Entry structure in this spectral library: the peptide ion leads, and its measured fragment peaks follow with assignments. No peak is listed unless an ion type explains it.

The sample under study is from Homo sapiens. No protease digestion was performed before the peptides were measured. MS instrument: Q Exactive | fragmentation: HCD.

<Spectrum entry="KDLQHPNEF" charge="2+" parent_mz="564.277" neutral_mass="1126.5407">
<mz_array>84.045 84.081 86.097 102.055 110.072 120.081 166.086 277.119 341.146 417.217 473.225 481.740 494.233 506.224 594.337 605.309 622.330 884.426 999.448</mz_array>
<intensity_array>0.11 1.00 0.50 0.13 0.94 0.36 0.12 0.14 0.23 0.17 0.14 0.42 0.13 0.54 0.11 0.13 0.70 0.13 0.24</intensity_array>
<ion>"immonium E-H2O" "immonium K-NH3" "immonium L/I" "immonium E" "immonium H" "immonium F" "y1" "y2-H2O" "int(PNE)" "b7++" "b8-NH3++" "b8++" "int(DLQH)" "y4" "a5" "b5-NH3" "b5" "y7" "y8"</ion>
</Spectrum>
P(correct): 0.99

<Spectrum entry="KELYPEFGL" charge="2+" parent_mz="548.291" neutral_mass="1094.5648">
<mz_array>84.045 84.081 86.097 102.055 120.081 132.102 136.076 189.123 258.145 336.191 371.230 534.294 562.287 760.388 964.474</mz_array>
<intensity_array>0.07 0.15 1.00 0.11 0.62 0.34 0.14 0.12 0.04 0.04 0.04 0.07 0.07 0.08 0.04</intensity_array>
<ion>"immonium E-H2O" "immonium K-NH3" "immonium L/I" "immonium E" "immonium F" "y1" "immonium Y" "y2" "b2" "y3" "b3" "b4" "y5" "b6" "b8"</ion>
</Spectrum>
P(correct): 0.99

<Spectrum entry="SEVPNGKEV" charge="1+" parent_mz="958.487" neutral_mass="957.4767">
<mz_array>70.066 186.124 212.103 217.082 269.124 316.152 375.222 397.219 432.245 509.239 526.262 546.292 584.269 625.331 626.317 643.341 712.364 742.410 823.398 841.406 940.473 941.464</mz_array>
<intensity_array>0.01 0.01 0.07 0.04 0.06 0.01 0.05 0.32 0.07 0.03 0.11 0.01 0.04 0.09 0.08 1.00 0.03 0.16 0.03 0.15 0.07 0.07</intensity_array>
<ion>"immonium P" "int(GK)" "int(PN)" "b2" "int(PNG)" "b3" "y3" "int(PNGK)" "y4" "b5-H2O" "int(PNGKE)" "y5" "b6" "y6-H2O" "y6-NH3" "y6" "b7" "y7" "b8-H2O" "b8" "precursor-H2O" "precursor-NH3"</ion>
</Spectrum>
P(correct): 0.99

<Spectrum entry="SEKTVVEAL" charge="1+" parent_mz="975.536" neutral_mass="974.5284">
<mz_array>72.082 84.081 86.097 132.102 300.157 345.178 399.227 428.216 428.288 429.237 446.224 527.285 545.294 626.351 644.362 755.397 773.406 826.437 844.443 888.514 957.523</mz_array>
<intensity_array>0.17 0.65 0.45 0.16 0.12 0.17 0.14 0.15 0.20 0.13 0.27 0.56 0.60 0.23 0.80 0.22 0.44 0.23 1.00 0.16 0.39</intensity_array>
<ion>"immonium V" "immonium K-NH3" "immonium L/I" "y1" "int(VEA)" "b3" "int(VVEA)" "b4-H2O" "int(KTVV)" "int(TVVE)" "b4" "b5-H2O" "b5" "b6-H2O" "b6" "b7-H2O" "b7" "b8-H2O" "b8" "y8" "precursor-H2O"</ion>
</Spectrum>
P(correct): 0.99